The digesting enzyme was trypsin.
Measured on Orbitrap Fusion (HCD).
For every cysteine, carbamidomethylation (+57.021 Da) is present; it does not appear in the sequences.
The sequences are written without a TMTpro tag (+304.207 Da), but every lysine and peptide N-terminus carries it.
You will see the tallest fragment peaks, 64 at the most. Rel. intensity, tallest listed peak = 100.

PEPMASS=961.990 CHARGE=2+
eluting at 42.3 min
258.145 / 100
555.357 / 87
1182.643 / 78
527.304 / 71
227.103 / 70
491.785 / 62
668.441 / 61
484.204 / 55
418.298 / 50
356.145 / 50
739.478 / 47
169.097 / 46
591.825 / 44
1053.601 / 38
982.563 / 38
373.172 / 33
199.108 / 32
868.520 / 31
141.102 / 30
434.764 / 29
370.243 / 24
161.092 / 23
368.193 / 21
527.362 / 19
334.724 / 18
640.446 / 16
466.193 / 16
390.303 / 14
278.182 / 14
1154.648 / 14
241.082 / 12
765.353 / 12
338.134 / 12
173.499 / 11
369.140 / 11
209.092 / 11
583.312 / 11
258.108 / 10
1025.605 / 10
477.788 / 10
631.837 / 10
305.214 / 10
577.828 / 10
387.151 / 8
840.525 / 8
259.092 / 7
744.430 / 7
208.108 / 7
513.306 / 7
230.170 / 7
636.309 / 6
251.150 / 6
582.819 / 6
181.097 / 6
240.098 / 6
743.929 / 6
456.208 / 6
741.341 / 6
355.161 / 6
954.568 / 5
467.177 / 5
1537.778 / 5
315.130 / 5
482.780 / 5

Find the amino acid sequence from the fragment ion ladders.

The precursor has m/z 961.990 and charge 2+, which gives a neutral mass of 1921.965 Da.

y ions: C-terminus first, starting mass water plus a proton (19.018):
y2 161.092: +142.074 = maybe A + A
y3 258.145: +97.053 = P
y? 741.341: +483.196 = a gap (residues unknown)
From the end of the y ladder to the whole peptide (MH+): 1181.63 = a gap (residues unknown)

b series, read from the N-terminus, beginning at a proton (1.007):
b1 418.298: +417.291 = L/I with the terminal +304.21
b2 555.357: +137.059 = H
b3 668.441: +113.084 = L/I
b4 739.478: +71.037 = A
b5 868.520: +129.042 = E
b6 982.563: +114.043 = N
b7 1053.601: +71.038 = A
b8 1182.643: +129.042 = E
b? 1537.778: +355.135 = a gap (residues unknown)

b 1537.778 plus y 258.145 differs from the neutral mass plus two protons by 128.06 = Q

Combined: LHLAENAE<gap 355.135>QP<gap 142.074>. These steps give only the mass of each gap. L is written for L/I.

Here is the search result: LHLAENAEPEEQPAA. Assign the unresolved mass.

355.135 Da is PEE, whose residues add up to 355.138.
142.074 Da is AA, whose residues add up to 142.074.
Whole peptide: calculated 1921.971 Da, measured 1921.965.

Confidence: 0.99
Labelled peaks:
mz,ion
141.102,int PA-CO
161.092,y2
169.097,int PA
199.108,int EP-CO
209.092,int EP-H2O
227.103,int EP
240.098,int EQ-H2O
241.082,int EE-H2O
251.150,int HL
258.108,int EQ
258.145,y3
259.092,int EE
305.214,tag ion
315.130,int AEN
338.134,int EPE-H2O
355.161,int EQP
356.145,int EPE
368.193,y4-H2O
369.140,int EEQ-H2O
387.151,int EEQ
390.303,a1
418.298,b1
484.204,int PEEQ
527.304,b7^2+
527.362,a2
555.357,b2
582.819,b8-H2O^2+
583.312,b8-NH3^2+
591.825,b8^2+
631.837,b9-NH3^2+
640.446,a3
668.441,b3
739.478,b4
741.341,y7
840.525,a5
868.520,b5
954.568,a6
982.563,b6
1025.605,a7
1053.601,b7
1154.648,a8
1182.643,b8
1537.778,b11